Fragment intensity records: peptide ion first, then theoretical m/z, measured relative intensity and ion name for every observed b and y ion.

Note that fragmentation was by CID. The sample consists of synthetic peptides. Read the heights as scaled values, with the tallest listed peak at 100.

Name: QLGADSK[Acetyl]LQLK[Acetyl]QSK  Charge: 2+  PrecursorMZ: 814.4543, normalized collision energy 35
234.145  3 "y2"
242.150  2 "b2"
299.171  4 "b3"
362.203  27 "y3"
370.208  4 "b4"
371.690  2 "b7++"
485.235  6 "b5"
528.824  2 "y8++"
532.309  69 "y4"
572.267  6 "b6"
629.854  5 "y10++"
645.393  74 "y5"
665.372  2 "y11++"
693.883  19 "y12++"
741.402  3 "b13++"
742.373  11 "b7"
750.425  8 "y13++"
773.452  100 "y6"
855.457  15 "b8"
886.536  88 "y7"
983.516  12 "b9"
1056.641  27 "y8"
1096.600  15 "b10"
1143.673  64 "y9"
1258.700  28 "y10"
1266.705  19 "b11"
1329.737  8 "y11"
1386.759  34 "y12"
1394.764  10 "b12"
1481.796  5 "b13"

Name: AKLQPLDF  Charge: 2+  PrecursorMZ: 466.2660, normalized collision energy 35
166.086  7 "y1"
200.139  5 "b2"
281.113  10 "y2"
313.223  2 "b3"
383.727  2 "b7++"
441.282  81 "b4"
491.250  100 "y4"
619.309  3 "y5"
651.419  11 "b6"
732.393  8 "y6"
766.446  17 "b7"

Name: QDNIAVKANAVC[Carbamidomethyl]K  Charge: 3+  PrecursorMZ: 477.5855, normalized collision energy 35
147.113  14 "y1"
239.128  1 "y4++"
244.093  16 "b2"
296.150  7 "y5++"
307.143  53 "y2"
331.668  15 "y6++"
358.136  3 "b3"
385.214  10 "b7++"
395.716  6 "y7++"
406.212  92 "y3"
420.732  17 "b8++"
445.250  10 "y8++"
471.220  41 "b4"
477.249  4 "y4"
513.272  6 "b10++"
537.310  29 "y10++"
542.257  6 "b5"
591.292  100 "y5"
594.332  47 "y11++"
641.325  6 "b6"
642.822  10 "b12++"
651.845  27 "y12++"
662.329  83 "y6"
769.420  3 "b7"
840.457  5 "b8"

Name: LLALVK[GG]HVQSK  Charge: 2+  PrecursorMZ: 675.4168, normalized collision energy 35
227.175  18 "b2"
234.145  12 "y2"
298.213  31 "b3"
299.669  5 "y5++"
362.203  14 "y3"
376.755  5 "b6++"
411.297  15 "b4"
420.738  8 "y6++"
445.285  2 "b7++"
461.272  24 "y4"
470.272  13 "y7++"
494.819  2 "b8++"
510.365  12 "b5"
526.814  43 "y8++"
558.848  6 "b9++"
562.333  100 "y9++"
598.331  60 "y5"
602.364  8 "b10++"
618.875  34 "y10++"
752.503  19 "b6"
840.469  81 "y6"
889.562  17 "b7"
939.537  48 "y7"
988.630  30 "b8"
1052.621  19 "y8"
1116.689  29 "b9"
1123.658  20 "y9"
1203.721  8 "b10"

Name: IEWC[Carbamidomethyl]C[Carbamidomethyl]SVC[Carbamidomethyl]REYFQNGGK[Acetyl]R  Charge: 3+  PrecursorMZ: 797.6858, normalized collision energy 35
243.134  4 "b2"
402.246  2 "y3"
424.722  4 "y7++"
429.213  3 "b3"
459.267  10 "y4"
506.254  1 "y8++"
573.310  16 "y5"
589.244  3 "b4"
626.257  5 "b9++"
648.826  11 "y10++"
690.778  14 "b10++"
701.369  15 "y6"
728.841  19 "y11++"
749.275  4 "b5"
772.310  12 "b11++"
778.375  8 "y12++"
821.891  18 "y13++"
836.307  3 "b6"
845.844  7 "b12++"
848.437  24 "y7"
901.907  48 "y14++"
909.873  9 "b13++"
935.375  3 "b7"
966.895  8 "b14++"
981.922  38 "y15++"
995.406  4 "b15++"
1011.501  8 "y8"
1023.916  1 "b16++"
1074.962  100 "y16++"
1095.406  2 "b8"
1108.969  4 "b17++"
1139.483  10 "y17++"
1140.543  7 "y9"
1543.613  3 "b11"

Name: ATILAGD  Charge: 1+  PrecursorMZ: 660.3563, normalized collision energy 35
262.103  2 "y3"
286.176  9 "b3"
375.187  21 "y4"
399.260  42 "b4"
470.297  100 "b5"
488.271  13 "y5"
527.319  46 "b6"
589.319  11 "y6"

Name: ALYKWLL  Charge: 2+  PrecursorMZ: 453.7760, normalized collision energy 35
132.102  4 "y1"
185.128  24 "b2"
245.186  2 "y2"
348.192  4 "b3"
361.715  7 "y5++"
388.229  11 "b6++"
418.257  6 "y6++"
431.265  14 "y3"
476.287  1 "b4"
559.360  9 "y4"
662.366  4 "b5"
722.424  100 "y5"
775.450  45 "b6"

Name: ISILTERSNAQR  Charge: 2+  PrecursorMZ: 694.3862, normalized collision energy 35
201.123  3 "b2"
303.178  8 "y2"
314.207  13 "b3"
366.199  81 "y6++"
374.215  10 "y3"
407.245  3 "b7++"
427.292  8 "b4"
430.720  3 "y7++"
450.761  8 "b8++"
481.244  13 "y8++"
488.258  18 "y4"
507.783  16 "b9++"
528.339  3 "b5"
537.786  19 "y9++"
543.301  6 "b10++"
575.290  71 "y5"
594.328  24 "y10++"
607.330  10 "b11++"
637.844  26 "y11++"
657.382  11 "b6"
731.391  24 "y6"
813.483  31 "b7"
860.433  5 "y7"
900.515  21 "b8"
961.481  11 "y8"
1014.558  37 "b9"
1074.565  5 "y9"
1085.595  34 "b10"
1187.649  3 "y10"
1213.654  100 "b11"